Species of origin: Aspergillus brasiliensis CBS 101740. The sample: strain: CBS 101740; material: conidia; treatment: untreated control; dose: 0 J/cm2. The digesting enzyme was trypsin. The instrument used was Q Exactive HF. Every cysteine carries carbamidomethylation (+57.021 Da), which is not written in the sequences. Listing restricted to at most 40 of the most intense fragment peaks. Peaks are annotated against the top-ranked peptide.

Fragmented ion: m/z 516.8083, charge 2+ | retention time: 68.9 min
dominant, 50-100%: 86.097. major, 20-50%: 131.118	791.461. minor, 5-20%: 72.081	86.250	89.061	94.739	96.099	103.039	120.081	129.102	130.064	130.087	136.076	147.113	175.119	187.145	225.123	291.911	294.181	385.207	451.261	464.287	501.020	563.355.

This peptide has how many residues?
It contains 9 residues.

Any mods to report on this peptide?
Nope.

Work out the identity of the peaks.
147.11	y1+ +K
294.18	y2+ +F
464.29	y4+ +GL
563.36	y5+ +V
791.46	y7+ +DL
129.10	y1-H2O+
130.09	y1-NH3+
451.26	y8-H2O++
225.12	b2-NH3+
385.21	DLVG internal
72.08	V immonium
86.10	L/I immonium
120.08	F immonium

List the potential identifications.
LQDLVGLFK
P(correct): 99%

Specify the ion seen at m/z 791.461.
m/z 791.461 represents y7+, namely the last 7 residues (DLVGLFK), charge 1+.

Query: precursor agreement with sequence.
Referenced to the computed m/z of 516.8080, the error is +0.5 ppm.

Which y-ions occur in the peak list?
y1, y2, y4, y5 and y7.